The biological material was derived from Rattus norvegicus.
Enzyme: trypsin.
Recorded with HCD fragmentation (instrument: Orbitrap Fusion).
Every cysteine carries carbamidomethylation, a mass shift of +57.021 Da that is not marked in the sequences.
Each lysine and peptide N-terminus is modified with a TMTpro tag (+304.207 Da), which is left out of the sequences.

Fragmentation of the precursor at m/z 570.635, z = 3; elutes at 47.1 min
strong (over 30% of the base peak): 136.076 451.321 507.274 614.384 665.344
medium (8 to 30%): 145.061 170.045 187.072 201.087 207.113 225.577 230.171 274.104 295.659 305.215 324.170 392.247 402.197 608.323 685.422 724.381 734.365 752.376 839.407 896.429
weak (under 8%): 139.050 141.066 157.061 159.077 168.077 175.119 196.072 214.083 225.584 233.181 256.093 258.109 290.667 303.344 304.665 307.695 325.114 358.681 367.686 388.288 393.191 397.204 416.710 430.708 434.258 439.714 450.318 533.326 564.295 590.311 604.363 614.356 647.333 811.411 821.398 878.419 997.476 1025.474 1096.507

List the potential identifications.
SDTGSSGEAYK, very strong

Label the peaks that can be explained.
136.076 [imm(Y)], 141.066 [int TG-H2O], 145.061 [int GS], 159.077 [int TG], 187.072 [int GE], 201.087 [int EA], 256.093 [int DTG-H2O], 258.109 [int GEA], 274.104 [int DTG], 305.215 [cleaved tag], 307.695 [y(2)++], 392.247 [b(1)+], 451.321 [y(1)+], 507.274 [b(2)+], 590.311 [b(3)-H2O+], 608.323 [b(3)+], 614.384 [y(2)+], 647.333 [b(4)-H2O+], 665.344 [b(4)+], 685.422 [y(3)+], 724.381 [a(5)+], 734.365 [b(5)-H2O+], 752.376 [b(5)+], 811.411 [a(6)+], 821.398 [b(6)-H2O+], 839.407 [b(6)+], 878.419 [b(7)-H2O+], 896.429 [b(7)+], 997.476 [a(8)+], 1025.474 [b(8)+], 1096.507 [b(9)+]